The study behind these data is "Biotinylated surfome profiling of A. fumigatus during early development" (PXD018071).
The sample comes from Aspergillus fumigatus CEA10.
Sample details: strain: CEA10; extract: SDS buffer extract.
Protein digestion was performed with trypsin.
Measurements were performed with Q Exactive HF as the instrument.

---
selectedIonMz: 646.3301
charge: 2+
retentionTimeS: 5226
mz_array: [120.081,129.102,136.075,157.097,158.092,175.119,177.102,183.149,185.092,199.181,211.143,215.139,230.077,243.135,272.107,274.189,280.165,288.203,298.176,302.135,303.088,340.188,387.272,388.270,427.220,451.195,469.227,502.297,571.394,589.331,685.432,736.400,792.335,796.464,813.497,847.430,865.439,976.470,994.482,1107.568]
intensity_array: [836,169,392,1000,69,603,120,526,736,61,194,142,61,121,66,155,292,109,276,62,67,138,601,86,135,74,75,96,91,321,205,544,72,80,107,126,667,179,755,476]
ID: SPLEEFSDVLR
P(correct): 0.99
Formula: C57H90N14O20 | Cleavages seen: 9 of 10 | Protein match: Small ribosomal subunit protein uS5 (RPS2, A0A229WIY7) | Position in protein: 244-254 | Species: Aspergillus fumigatus
Explained peaks: 175.119 = y_1, 288.203 = y_2, 387.272 = y_3, 502.297 = y_4, 589.331 = y_5, 736.400 = y_6, 865.439 = y_7, 994.482 = y_8, 1107.568 = y_9, 185.092 = b_2, 298.176 = b_3, 427.220 = b_4, 158.092 = y_1-NH3, 847.430 = y_7-H2O, 976.470 = y_8-H2O, 280.165 = b_3-H2O, 157.097 = a_2, 183.149 = int(PL-CO), 211.143 = int(PL), 215.139 = int(LE-CO), 243.135 = int(LE), 302.135 = int(SDV), 340.188 = int(PLE), 469.227 = int(PLEE), 120.081 = F immonium